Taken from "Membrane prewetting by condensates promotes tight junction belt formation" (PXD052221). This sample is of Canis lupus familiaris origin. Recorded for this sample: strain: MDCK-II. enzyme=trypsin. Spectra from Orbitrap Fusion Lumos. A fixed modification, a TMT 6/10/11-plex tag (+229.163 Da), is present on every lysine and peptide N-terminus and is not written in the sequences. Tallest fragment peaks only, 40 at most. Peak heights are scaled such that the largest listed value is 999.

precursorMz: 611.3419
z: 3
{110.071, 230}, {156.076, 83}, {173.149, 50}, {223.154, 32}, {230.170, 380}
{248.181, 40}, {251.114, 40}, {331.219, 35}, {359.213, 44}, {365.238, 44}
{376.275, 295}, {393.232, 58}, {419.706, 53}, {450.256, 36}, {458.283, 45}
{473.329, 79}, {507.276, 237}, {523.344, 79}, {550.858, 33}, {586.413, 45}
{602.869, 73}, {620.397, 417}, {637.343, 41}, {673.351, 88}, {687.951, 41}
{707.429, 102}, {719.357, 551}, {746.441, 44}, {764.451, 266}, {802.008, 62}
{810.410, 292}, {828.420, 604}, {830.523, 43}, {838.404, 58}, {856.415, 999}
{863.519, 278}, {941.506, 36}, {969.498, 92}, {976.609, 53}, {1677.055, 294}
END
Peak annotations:
110.07  H immonium
230.17  cleaved tag
365.24  a1
376.28  y1
393.23  b1
419.71  b6-H2O^2
450.26  b2
507.28  b3
523.34  y2
620.40  y3
707.43  y4
719.36  b5
746.44  y5-H2O
764.45  y5
828.42  a6
838.40  b6-H2O
856.42  b6
863.52  y6
941.51  a7
969.50  b7
976.61  y7
Peptide candidates:
#1 YGGPN(deam)HIVGSPFK - near certain
Theoretical neutral mass: 1831.0034 Da
Matched intensity: 77%
Bonds covered: 11 of 12
From protein: Filamin B (FLNB, A0A8C0PEU4)
Protein positions: 2487-2499
Organism: Canis lupus
Measured neutral mass: 1831.004 Da
Stretches of unproven order: P4-N5